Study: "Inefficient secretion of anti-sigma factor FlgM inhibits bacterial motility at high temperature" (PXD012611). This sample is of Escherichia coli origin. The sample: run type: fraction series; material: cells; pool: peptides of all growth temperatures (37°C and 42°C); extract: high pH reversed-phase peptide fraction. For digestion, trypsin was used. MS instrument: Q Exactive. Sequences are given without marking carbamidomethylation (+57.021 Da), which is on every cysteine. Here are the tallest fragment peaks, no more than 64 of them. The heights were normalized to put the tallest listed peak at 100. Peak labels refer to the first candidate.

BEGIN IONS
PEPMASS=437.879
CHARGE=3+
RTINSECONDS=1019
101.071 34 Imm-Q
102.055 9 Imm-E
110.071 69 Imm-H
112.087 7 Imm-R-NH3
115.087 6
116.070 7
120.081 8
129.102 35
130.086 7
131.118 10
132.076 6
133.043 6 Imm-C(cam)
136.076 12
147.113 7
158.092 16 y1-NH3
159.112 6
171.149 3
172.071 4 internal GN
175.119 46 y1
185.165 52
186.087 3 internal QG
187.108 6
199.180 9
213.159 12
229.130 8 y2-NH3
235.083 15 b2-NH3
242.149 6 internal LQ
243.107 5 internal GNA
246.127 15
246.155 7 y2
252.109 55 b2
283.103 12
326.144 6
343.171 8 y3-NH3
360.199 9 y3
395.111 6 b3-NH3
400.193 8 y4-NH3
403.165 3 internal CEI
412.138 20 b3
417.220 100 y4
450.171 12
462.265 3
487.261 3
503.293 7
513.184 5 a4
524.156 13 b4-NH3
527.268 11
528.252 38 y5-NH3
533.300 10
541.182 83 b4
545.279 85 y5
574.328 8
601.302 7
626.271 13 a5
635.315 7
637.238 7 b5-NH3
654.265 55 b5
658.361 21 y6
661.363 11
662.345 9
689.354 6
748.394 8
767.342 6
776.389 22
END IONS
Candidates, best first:
* NHCEILQGNAR (99%)
Chemical formula: C52H86N20O18S | Calculated monoisotopic mass: 1310.6150 Da | Bonds covered: 9 of 10 | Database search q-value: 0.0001 | Measured neutral mass: 1310.615 Da | Order taken from the database: N1-H2
Probable second peptide in the scan: LVSTHNEASLSR, charge 3, m/z 438.56; its peaks: b2 213.159, y4 462.265, y5 533.300, y6 662.345, y7 776.389